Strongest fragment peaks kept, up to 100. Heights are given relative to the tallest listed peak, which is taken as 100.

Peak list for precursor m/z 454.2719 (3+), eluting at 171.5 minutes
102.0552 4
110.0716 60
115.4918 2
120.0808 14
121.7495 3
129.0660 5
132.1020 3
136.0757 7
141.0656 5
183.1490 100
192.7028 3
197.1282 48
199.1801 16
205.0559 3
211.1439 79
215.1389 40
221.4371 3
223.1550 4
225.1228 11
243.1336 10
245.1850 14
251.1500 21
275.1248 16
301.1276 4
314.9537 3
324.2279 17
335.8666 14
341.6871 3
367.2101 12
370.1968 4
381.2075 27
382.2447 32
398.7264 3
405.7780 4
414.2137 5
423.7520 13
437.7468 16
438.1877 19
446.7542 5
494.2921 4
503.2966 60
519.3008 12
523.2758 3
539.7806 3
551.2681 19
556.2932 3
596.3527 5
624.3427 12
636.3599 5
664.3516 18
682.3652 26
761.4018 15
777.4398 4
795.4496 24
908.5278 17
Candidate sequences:
* ELLPLIYHHLL 99%
Formula: C67H105N15O15; Error: +1.8 ppm; Share of listed intensity explained: 45%; Protein match: Treacle protein (TCOF1, Q13428); Location: 9-19; Order not fixed by the main ion series: E1-L2
Fragment ions: 132.1020 y1, 245.1850 y2, 382.2447 y3, 519.3008 y4, 682.3652 y5, 341.6871 y5(2+), 795.4496 y6, 908.5278 y7, 503.2966 y8(2+), 335.8666 y8(3+), 243.1336 b2, 225.1228 b2-H2O, 102.0552 a1, 215.1389 a2, 324.2279 internal LLP, 414.2137 internal IYH, 438.1877 internal YHH, 551.2681 internal IYHH, 110.0716 immonium H, 136.0757 immonium Y

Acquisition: The sample was taken from Homo sapiens. Sample conditions: strain: LoVo. How were the ions fragmented? By HCD.